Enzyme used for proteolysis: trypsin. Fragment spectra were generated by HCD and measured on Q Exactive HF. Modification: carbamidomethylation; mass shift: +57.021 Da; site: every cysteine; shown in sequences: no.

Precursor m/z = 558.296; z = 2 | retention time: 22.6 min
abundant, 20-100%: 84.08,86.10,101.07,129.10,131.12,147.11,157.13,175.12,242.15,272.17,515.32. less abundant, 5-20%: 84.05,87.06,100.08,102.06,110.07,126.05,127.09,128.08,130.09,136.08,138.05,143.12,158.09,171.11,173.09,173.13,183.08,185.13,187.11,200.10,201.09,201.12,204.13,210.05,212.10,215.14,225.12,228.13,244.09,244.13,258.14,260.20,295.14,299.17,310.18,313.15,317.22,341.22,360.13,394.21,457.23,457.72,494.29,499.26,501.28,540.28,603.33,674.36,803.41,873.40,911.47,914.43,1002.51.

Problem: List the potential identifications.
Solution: IAQEAGHVYK
Certainty: firm, 99%

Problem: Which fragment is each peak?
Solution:
mz,ion
147.11,y1
310.18,y2
603.33,y5
674.36,y6
803.41,y7
1002.51,y9
185.13,b2
129.10,y1-H2O
130.09,y1-NH3
914.43,y8-NH3
457.23,y8-H2O^2
457.72,y8-NH3^2
157.13,a2
84.05,immonium E-H2O
84.08,immonium K-NH3
86.10,immonium L/I
101.07,immonium Q
102.06,immonium E
110.07,immonium H
136.08,immonium Y

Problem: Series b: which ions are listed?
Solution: b2.